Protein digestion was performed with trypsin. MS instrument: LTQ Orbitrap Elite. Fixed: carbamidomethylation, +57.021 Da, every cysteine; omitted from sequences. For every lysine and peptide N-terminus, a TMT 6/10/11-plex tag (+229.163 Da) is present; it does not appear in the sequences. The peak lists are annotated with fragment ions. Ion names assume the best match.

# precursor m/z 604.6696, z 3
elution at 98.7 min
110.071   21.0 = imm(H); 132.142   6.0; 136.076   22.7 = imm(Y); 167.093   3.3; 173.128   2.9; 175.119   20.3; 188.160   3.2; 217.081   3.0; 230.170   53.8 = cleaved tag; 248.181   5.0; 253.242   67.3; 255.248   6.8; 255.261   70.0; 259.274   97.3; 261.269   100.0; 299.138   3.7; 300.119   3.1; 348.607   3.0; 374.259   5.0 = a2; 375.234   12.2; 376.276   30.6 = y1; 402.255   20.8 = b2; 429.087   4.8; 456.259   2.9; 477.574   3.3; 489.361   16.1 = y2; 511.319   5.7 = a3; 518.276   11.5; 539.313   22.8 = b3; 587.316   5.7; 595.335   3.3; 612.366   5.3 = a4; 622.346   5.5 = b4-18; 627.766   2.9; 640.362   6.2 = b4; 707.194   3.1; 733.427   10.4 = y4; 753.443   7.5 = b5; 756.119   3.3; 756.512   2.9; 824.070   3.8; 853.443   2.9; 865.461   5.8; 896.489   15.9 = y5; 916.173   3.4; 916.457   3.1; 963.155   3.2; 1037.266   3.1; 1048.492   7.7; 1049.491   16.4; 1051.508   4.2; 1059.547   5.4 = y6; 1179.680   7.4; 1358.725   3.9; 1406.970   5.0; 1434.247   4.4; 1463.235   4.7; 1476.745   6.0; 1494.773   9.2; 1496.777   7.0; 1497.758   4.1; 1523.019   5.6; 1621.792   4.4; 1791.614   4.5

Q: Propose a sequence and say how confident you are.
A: TAHTLYYEDLK - 99%

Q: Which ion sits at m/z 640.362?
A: m/z 640.362 = b4; the first 4 residues (TAHT), charge 1+.

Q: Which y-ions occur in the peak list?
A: y1, y2, y4, y5 and y6.